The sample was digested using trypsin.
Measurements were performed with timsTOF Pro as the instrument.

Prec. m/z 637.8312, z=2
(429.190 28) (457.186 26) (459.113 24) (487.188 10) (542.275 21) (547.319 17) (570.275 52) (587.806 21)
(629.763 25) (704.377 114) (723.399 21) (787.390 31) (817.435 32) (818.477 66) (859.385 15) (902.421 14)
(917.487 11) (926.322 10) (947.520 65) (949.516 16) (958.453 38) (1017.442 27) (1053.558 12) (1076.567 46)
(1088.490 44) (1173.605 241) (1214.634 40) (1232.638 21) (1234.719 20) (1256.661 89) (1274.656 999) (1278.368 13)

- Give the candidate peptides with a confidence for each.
  TPEEISAMVLGK
Assignment confidence: confident

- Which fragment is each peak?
  y5 (547.32) | y8 (818.48) | y9 (947.52) | y10 (1076.57) | y11 (1173.61) | b4 (457.19) | b5 (570.28) | b8 (859.39) | b9 (958.45) | precursor (1274.66)